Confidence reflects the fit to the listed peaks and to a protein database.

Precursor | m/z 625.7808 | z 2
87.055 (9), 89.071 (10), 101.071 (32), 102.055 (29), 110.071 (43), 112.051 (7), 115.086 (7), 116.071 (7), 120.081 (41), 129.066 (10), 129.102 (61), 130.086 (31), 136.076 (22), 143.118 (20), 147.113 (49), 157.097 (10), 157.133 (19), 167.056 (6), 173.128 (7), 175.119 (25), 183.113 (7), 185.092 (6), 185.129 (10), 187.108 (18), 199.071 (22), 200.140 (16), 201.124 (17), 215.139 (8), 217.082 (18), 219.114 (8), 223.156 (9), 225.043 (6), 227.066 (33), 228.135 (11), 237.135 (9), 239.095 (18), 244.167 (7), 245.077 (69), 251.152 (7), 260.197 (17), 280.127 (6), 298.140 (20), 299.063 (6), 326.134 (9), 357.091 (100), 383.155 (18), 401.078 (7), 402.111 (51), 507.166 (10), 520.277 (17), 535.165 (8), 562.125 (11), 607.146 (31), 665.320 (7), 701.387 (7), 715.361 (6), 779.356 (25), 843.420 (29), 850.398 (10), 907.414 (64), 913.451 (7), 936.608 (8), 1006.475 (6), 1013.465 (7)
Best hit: EDVGANM(+15.99)EEIK
Probability: 0.99
Modifications: oxidation on M7
Elemental formula: C50H83N13O22S
Monoisotopic mass: 1249.5496 Da
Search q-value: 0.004
Assigned peaks:
87.055 9 immonium N
89.071 10 unknown
101.071 32 unknown
102.055 29 a1
110.071 43 unknown
112.051 7 unknown
115.086 7 unknown
116.071 7 unknown
120.081 41 unknown
129.066 10 unknown
129.102 61 y1-H2O
130.086 31 y1-NH3
136.076 22 unknown
143.118 20 unknown
147.113 49 y1
157.097 10 unknown
157.133 19 unknown
167.056 6 unknown
173.128 7 unknown
175.119 25 unknown
183.113 7 unknown
185.092 6 unknown
185.129 10 unknown
187.108 18 unknown
199.071 22 unknown
200.140 16 unknown
201.124 17 unknown
215.139 8 unknown
217.082 18 a2
219.114 8 unknown
223.156 9 unknown
225.043 6 unknown
227.066 33 b2-H2O
228.135 11 internal VGA
237.135 9 unknown
239.095 18 unknown
244.167 7 unknown
245.077 69 b2
251.152 7 unknown
260.197 17 y2
280.127 6 unknown
298.140 20 unknown
299.063 6 unknown
326.134 9 b3-H2O
357.091 100 unknown
383.155 18 b4-H2O
401.078 7 unknown
402.111 51 unknown
507.166 10 unknown
520.277 17 unknown
535.165 8 unknown
562.125 11 unknown
607.146 31 unknown
665.320 7 y5
701.387 7 unknown
715.361 6 y6-CH4SO
779.356 25 y6
843.420 29 y8-CH4SO
850.398 10 y7
907.414 64 y8
913.451 7 unknown
936.608 8 unknown
1006.475 6 y9
1013.465 7 unknown

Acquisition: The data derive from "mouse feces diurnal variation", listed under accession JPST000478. The sample was prepared from Mus musculus. Sample conditions: material: feces. The peptides result from digestion with trypsin. The spectra were recorded on Q Exactive.